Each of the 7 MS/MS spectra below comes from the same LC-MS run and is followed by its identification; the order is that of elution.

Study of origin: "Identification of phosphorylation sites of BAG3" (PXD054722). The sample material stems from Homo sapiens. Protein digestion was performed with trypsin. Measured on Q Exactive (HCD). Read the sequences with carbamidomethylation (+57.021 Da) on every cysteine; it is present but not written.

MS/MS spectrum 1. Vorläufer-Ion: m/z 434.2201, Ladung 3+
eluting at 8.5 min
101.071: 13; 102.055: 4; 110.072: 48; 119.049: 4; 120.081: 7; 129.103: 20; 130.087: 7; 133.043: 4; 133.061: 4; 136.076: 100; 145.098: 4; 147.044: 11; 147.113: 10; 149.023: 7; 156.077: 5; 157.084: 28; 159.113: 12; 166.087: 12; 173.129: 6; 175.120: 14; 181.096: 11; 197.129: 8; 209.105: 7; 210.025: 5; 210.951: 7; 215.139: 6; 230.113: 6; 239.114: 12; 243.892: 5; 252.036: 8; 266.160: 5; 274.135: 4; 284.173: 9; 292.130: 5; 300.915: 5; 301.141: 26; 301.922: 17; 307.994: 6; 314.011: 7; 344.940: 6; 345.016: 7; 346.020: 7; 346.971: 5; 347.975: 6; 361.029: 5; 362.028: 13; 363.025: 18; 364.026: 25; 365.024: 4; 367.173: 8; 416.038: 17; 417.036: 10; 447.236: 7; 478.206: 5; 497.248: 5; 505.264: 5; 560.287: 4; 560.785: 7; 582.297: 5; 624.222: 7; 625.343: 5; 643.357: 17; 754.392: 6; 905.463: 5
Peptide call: YQTHQPVYHK
Confidence: strong
Alternative assignments: none in contention
Molecular formula: C60H85N17O16
Precursor mass error: +1.9 ppm
Cleavages seen: 5 of 9
Order not shown by the fragments: Y1-Q2, T3-Q5, P6-V7
Fragment ions:
Imm-Y	136.08
Imm-H	110.07
y1-H2O	129.10
y5	643.36
Imm-Q	101.07
y1	147.11
y2	284.17
internal QTH	367.17
y1-NH3	130.09
y9-NH3++	560.79
y3	447.24
y6-NH3	754.39
internal PVYH	497.25
y8++	505.26
y2-H2O	266.16
b2	292.13
y9-H2O++	560.29

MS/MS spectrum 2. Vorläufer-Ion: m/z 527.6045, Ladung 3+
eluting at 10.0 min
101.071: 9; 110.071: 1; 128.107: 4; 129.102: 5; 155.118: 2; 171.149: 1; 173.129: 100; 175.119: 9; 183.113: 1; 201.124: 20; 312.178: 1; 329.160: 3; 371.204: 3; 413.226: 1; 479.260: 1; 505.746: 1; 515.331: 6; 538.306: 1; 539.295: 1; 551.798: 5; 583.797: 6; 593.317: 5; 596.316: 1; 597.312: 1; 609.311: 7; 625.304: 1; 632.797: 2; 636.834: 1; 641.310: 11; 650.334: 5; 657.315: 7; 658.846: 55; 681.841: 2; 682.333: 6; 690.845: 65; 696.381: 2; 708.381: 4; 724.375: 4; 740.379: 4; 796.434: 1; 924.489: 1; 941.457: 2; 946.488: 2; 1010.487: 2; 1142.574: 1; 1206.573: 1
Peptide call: TVVDRPQQPM[Oxidation]THR
Confidence: very strong
Alternative assignments: none in contention
Molecular formula: C65H109N23O21S
Precursor mass error: +1.7 ppm
Cleavages seen: 10 of 12
Order not shown by the fragments: P6-Q7, P9-M10
Fragment ions:
a2	173.13
y11++	690.85
y11-CH4SO++	658.85
b2	201.12
y10++	641.31
Imm-Q	101.07
y1	175.12
y10-CH4SO++	609.31
y5	657.32
y9++	583.80
y11-NH3++	682.33
y5-CH4SO	593.32
y9-CH4SO++	551.80
y12++	740.38
y12-CH4SO++	708.38
y5++	329.16
internal VDR	371.20
y8-CH4SO	946.49
y8	1010.49
y11-H2O++	681.84
y10-NH3++	632.80
Imm-H	110.07
y3	413.23
b8	924.49
b7	796.43
y8++	505.75
y2	312.18
b2-H2O	183.11

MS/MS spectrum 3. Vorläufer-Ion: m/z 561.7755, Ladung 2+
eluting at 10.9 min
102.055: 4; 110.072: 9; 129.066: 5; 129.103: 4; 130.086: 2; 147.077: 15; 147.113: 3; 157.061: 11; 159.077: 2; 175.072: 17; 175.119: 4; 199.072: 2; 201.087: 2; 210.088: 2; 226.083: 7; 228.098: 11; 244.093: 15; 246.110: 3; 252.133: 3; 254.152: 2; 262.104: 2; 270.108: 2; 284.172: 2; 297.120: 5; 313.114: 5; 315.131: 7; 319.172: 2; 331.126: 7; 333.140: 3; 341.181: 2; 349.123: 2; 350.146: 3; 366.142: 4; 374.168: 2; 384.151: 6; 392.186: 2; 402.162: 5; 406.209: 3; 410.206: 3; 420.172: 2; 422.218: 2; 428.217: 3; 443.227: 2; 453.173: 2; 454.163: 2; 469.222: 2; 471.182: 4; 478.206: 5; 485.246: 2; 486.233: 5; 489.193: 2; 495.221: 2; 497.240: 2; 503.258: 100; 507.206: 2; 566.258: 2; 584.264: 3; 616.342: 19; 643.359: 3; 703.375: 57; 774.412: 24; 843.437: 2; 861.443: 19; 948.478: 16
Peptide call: SSSSASLPSSGR
Confidence: very strong
Alternative assignments: none in contention
Molecular formula: C43H75N15O20
Precursor mass error: +4.6 ppm
Cleavages seen: 9 of 11
Order not shown by the fragments: S10-G11
Fragment ions:
y5	503.26
y7	703.38
y8	774.41
y9	861.44
y6	616.34
b2	175.07
y10	948.48
b3-H2O	244.09
a2	147.08
internal SSA-H2O	228.10
b2-H2O	157.06
b4-H2O	331.13
y5-NH3	486.23
b5-H2O	402.16
y1	175.12
internal SSSA	333.14
internal SSA	246.11
y4	406.21
internal SA	159.08
y5-H2O	485.25
b6-H2O	489.19
y9-H2O	843.44
y3	319.17
b5	420.17
b3	262.10
y9-H2O++	422.22
b6	507.21

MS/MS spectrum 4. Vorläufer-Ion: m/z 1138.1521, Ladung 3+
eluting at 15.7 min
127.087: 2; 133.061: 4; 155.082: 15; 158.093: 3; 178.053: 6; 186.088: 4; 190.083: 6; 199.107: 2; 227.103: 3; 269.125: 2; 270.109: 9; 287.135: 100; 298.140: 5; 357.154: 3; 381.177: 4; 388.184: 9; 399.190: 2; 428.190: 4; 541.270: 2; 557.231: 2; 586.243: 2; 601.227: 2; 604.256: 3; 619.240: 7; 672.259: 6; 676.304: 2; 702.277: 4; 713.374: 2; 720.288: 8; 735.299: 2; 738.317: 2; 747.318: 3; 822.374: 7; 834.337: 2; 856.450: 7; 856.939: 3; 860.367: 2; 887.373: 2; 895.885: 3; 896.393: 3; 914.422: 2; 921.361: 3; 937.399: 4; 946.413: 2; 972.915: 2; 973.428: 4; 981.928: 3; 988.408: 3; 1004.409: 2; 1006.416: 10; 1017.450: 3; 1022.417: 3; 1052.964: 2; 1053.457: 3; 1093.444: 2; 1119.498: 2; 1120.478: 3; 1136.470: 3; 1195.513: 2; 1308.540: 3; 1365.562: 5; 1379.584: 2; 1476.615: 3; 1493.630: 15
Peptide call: NAGNAEDPHTETQQPEATAAATSNPSSMTDTPGN
Confidence: very strong
Alternative assignments: none in contention
Molecular formula: C135H210N42O60S
Precursor mass error: -1.4 ppm
Cleavages seen: 21 of 33
Order not shown by the fragments: N1-A2, G3-N4, P8-E11, T12-Q13, P15-E16, T22-N24, P25-S27, T29-D30
Fragment ions:
y3	287.14
internal PG	155.08
b14	1493.63
y10	1006.42
y4	388.18
y3-NH3	270.11
internal PSSMTD	619.24
y2	190.08
b7	672.26
internal PEA	298.14
b13	1365.56
y1	133.06
b18-H2O++	937.40
b5	428.19
b2	186.09
a2	158.09
b14++	747.32
b17++ iso1	896.39
y13	1308.54
y10-H2O	988.41
internal PE	227.10
b21++ iso1	1053.46
b20++	1017.45
y6	604.26
b11	1136.47
b19++	981.93
b4	357.15
b14-NH3	1476.62
b17++	895.89
y3-H2O	269.13
b19-H2O++	972.92
y14	1379.58
internal PEAT	399.19
b16++	860.37
b17-NH3++	887.37
internal TP	199.11
internal PG-CO	127.09
b18++	946.41
b24-NH3++	1195.51
b14-H2O++	738.32
b21++	1052.96
b6	557.23
y7	735.30
y6-H2O	586.24

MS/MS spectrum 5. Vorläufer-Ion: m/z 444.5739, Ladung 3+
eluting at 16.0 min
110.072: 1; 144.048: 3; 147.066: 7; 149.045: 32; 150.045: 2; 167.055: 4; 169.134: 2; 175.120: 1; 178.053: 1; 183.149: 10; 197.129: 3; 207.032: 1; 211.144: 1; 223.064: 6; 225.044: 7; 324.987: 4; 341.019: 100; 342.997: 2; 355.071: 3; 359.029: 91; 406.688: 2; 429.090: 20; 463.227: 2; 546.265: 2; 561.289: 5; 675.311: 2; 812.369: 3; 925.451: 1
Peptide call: PIPVLHEGAENR
Confidence: strong
Alternative assignments: none in contention
Molecular formula: C58H94N18O18
Precursor mass error: +0.4 ppm
Cleavages seen: 6 of 11
Order not shown by the fragments: P1-I2, P3-V4, G8-N11
Fragment ions:
a2	183.15
y10++	561.29
y7	812.37
y7++	406.69
y6	675.31
y5	546.27
y8++	463.23
b2	211.14
y8	925.45
Imm-H	110.07
y1	175.12

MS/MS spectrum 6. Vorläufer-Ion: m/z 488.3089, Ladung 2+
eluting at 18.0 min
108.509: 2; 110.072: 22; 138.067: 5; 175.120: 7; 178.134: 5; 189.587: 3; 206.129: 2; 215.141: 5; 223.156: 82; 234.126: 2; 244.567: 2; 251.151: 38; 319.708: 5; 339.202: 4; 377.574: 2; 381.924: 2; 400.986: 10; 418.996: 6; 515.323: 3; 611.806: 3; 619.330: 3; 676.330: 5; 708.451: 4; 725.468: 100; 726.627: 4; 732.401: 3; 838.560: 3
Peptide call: HIPIQVIR
Confidence: very strong
Alternative assignments: none in contention
Molecular formula: C45H78N14O10
Precursor mass error: +0.7 ppm
Cleavages seen: 3 of 7
Order not shown by the fragments: P3-I7
Fragment ions:
y6	725.47
a2	223.16
b2	251.15
Imm-H	110.07
y1	175.12
internal PIQ	339.20
y7	838.56

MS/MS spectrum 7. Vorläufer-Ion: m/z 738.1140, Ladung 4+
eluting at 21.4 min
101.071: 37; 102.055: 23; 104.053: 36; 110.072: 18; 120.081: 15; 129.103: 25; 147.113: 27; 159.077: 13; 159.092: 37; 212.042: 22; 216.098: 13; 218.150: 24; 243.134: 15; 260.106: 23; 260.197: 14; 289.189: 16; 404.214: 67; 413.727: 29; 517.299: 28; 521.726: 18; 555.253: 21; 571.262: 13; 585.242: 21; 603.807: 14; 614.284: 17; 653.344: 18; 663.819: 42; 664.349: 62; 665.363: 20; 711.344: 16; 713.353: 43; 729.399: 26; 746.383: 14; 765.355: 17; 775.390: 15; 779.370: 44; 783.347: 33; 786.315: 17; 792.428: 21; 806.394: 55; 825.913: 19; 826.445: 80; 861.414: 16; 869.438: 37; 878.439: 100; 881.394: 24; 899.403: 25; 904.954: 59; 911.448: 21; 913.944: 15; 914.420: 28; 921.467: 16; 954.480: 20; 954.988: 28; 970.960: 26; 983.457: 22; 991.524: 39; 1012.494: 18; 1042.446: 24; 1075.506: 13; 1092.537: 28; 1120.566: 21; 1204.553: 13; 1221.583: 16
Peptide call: SAATHSPMMQVASGNGDRDPLPPGWEIK
Confidence: strong
Alternative assignments: none in contention
Molecular formula: C126H197N37O41S2
Precursor mass error: +12.2 ppm
Cleavages seen: 11 of 27
Order not shown by the fragments: S1-A2, A3-S6, P7-M8, M9-Q10, G14-L21, P23-E26
Fragment ions:
y7	826.45
y17++	904.95
y16++	869.44
Imm-Q	101.07
Imm-W	159.09
Imm-M	104.05
b8	783.35
y7++	413.73
y18++ iso1	954.99
y1	147.11
y6	729.40
y1-H2O	129.10
b10	1042.45
Imm-E	102.06
b6	555.25
y18++	954.48
y15++	825.91
b10++	521.73
Imm-H	110.07
y2	260.20
b2	159.08
internal ASG	216.10
b11++	571.26